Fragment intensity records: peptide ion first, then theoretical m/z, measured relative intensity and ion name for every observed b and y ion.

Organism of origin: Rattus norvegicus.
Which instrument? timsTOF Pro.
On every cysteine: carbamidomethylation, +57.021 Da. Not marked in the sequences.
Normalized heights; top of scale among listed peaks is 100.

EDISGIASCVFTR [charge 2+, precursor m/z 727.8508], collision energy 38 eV
245.077	69	b_2
358.161	23	b_3
423.235	22	y_3
502.214	54	b_5
769.366	44	y_6
773.368	33	b_8
840.403	56	y_7
953.487	39	y_8
1010.509	100	y_9
1097.541	9	y_10
1179.535	31	b_11

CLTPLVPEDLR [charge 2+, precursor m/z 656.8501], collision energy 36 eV
288.203	61	y_2
375.170	43	b_3
403.230	57	y_3
629.325	89	y_5
728.394	100	y_6
841.478	76	y_7
938.531	19	y_8
1039.578	26	y_9

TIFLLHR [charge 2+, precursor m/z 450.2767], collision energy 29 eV
215.139	42	b_2
312.178	80	y_2
425.262	30	y_3
538.346	100	y_4
685.414	77	y_5
798.498	45	y_6

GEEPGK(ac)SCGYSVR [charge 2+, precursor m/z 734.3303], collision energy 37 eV
361.219	51	y_3
470.188	62	b_5
524.283	99	y_4
581.304	100	y_5
640.294	91	b_6
727.326	58	b_7
741.335	14	y_6
828.367	85	y_7
998.472	54	y_8
1055.494	81	y_9
1107.441	59	b_10
1152.547	68	y_10
1281.589	50	y_11

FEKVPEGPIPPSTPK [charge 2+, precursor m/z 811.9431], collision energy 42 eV
244.166	100	y_2
405.213	79	b_3
432.245	46	y_4
504.282	69	b_4
529.298	43	y_5
601.334	53	b_5
626.351	84	y_6
730.377	16	b_6
739.435	32	y_7
787.398	35	b_7
836.488	65	y_8
893.509	76	y_9
997.535	20	b_9
1022.552	18	y_10
1119.604	60	y_11
1218.673	20	y_12
1379.721	26	b_13